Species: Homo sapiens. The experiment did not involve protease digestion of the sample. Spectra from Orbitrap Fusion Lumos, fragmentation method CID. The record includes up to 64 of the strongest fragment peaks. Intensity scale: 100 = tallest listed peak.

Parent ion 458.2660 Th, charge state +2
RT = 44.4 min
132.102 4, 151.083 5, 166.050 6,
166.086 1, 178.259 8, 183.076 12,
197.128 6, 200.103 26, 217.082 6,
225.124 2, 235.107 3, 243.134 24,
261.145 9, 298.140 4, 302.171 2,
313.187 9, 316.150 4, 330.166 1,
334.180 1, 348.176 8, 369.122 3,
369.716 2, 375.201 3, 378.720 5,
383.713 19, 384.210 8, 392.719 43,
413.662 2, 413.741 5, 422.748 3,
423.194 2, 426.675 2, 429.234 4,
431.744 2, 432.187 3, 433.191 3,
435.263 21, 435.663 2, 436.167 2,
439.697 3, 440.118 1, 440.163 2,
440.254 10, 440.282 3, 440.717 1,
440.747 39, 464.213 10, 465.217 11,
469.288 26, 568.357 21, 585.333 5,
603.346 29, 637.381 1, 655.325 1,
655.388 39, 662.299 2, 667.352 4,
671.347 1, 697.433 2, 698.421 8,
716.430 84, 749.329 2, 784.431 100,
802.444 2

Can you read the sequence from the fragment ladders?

The uncharged mass of the precursor at m/z 458.2660 (2+) is 914.517 Da.

y series read C-terminus first; origin at water plus a proton (19.018):
y1 132.102: +113.084 = L/I
y2 261.145: +129.043 = E
y3 348.176: +87.031 = S
y5 603.346: +255.170 = a gap that fits R + V (order open)
y6 716.430: +113.084 = L/I
Difference between MH+ and the last y ion: 199.09 = a gap that fits A + Q (order open)

b series, N-terminal end first, starting from the mass of a proton (1.007):
b2 200.103: +199.096 = a gap that fits A + Q (order open)
b3 313.187: +113.084 = L/I
b4 469.288: +156.101 = R
b5 568.357: +99.069 = V
b6 655.388: +87.031 = S
b7 784.431: +129.043 = E
Taking water and the last b ion from MH+ leaves 113.08 = L/I

Partial sequence: [199.096 Da]LRVSEL. L stands for leucine or isoleucine, which have the same mass.

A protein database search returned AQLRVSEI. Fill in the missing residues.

AQ weighs 199.096, for the gap of 199.096.
The whole peptide comes to 914.519 Da, against 914.517 measured.

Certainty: 99%
Fragment ions: y(1)+ = 132.102, y(2)+ = 261.145, y(3)+ = 348.176, y(5)+ = 603.346, y(6)+ = 716.430, y(7)++ = 422.748, b(2)+ = 200.103, b(3)+ = 313.187, b(4)+ = 469.288, b(5)+ = 568.357, b(6)+ = 655.388, b(7)+ = 784.431, b(7)++ = 392.719, y(2)-H2O+ = 243.134, y(3)-H2O+ = 330.166, y(4)-H2O+ = 429.234, y(5)-H2O+ = 585.333, y(6)-H2O+ = 698.421, y(7)-H2O++ = 413.741, b(2)-NH3+ = 183.076, b(6)-H2O+ = 637.381, b(7)-H2O++ = 383.713, b(7)-NH3++ = 384.210, internal-SE = 217.082, internal-VSE-H2O = 298.140, internal-VSE = 316.150